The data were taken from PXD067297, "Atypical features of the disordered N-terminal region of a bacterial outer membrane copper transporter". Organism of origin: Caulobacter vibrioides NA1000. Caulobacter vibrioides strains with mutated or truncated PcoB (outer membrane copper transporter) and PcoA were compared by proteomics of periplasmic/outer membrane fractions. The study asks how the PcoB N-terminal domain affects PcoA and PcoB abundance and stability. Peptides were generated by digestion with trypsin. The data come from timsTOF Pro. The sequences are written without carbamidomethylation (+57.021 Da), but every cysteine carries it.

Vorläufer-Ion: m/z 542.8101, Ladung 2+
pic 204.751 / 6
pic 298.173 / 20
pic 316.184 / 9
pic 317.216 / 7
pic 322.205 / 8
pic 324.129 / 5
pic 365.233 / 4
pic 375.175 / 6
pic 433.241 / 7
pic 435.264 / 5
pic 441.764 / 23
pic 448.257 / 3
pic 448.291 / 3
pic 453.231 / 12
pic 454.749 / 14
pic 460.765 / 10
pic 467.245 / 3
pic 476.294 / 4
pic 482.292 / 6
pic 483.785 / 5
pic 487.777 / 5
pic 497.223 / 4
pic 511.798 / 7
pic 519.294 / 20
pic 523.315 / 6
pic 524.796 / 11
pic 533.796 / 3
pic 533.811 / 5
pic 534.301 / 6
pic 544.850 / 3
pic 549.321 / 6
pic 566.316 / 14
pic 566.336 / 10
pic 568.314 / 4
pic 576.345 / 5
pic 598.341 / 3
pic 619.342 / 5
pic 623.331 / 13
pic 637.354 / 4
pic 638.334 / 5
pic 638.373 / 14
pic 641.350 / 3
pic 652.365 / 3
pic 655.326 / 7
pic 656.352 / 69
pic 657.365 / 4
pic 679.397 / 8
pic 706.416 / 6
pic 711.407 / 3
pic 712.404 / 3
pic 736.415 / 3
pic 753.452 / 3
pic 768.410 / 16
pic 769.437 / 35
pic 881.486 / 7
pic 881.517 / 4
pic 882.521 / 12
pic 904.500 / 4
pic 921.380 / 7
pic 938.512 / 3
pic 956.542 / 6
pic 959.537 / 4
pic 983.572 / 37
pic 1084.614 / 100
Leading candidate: TTILHAMLGK [confident]
Chemical formula: C48H85N13O13S
Calculated mass: 1083.6111 Da
Intensity explained: 58%
Cleavages seen: 9 of 9
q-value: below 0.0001
Protein's organism: Caulobacter vibrioides
Neutral mass: 1083.606 Da
Stretches of unproven order: none
Peak annotations:
y3	317.216
y4	448.257
y5	519.294
y6	656.352
y7	769.437
y8	882.521
y8^2+	441.764
y9	983.572
b3	316.184
b5	566.336
b7	768.410
b8	881.486
b9	938.512
b3-H2O	298.173
p-H2O^2+	533.811
p-NH3^2+	534.301
p	1084.614